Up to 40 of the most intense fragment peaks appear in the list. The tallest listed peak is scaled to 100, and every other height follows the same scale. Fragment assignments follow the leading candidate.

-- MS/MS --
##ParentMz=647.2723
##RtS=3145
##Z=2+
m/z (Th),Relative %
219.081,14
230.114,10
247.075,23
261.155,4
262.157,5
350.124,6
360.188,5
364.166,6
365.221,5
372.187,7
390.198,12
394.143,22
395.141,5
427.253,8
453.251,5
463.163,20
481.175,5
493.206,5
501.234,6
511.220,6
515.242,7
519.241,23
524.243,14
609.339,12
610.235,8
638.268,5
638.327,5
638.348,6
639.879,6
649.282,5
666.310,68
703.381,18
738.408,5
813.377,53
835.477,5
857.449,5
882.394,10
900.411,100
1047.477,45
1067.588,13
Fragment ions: 261.155 y2 +NK | 390.198 y3 +E | 519.241 y4 +E | 666.310 y5 +F | 813.377 y6 +F | 900.411 y7 +S | 1047.477 y8 +F | 524.243 y8 2+ | 247.075 b2 +DM | 394.143 b3 +F | 481.175 b4 +S | 372.187 y3-H2O | 501.234 y4-H2O | 649.282 y5-NH3 | 882.394 y7-H2O | 515.242 y8-H2O 2+ | 463.163 b4-H2O | 610.235 b5-H2O | 219.081 a2 | 638.268 precursor-H2O 2+ | 511.220 int SFFE
Peptide call: DMFSFFEENK
Assignment confidence: very high, 99%
Precursor error: -6.4 ppm; Intensity explained: 77%; Cleavages seen: 7 of 9; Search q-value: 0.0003

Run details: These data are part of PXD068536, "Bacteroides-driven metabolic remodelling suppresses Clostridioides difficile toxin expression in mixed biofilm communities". Source organism: Phocaeicola dorei CL02T00C15. Sample details: strain: CL02T00C15; medium: SAB+ broth. The protease here was trypsin. Mass spectrometer used: timsTOF Pro.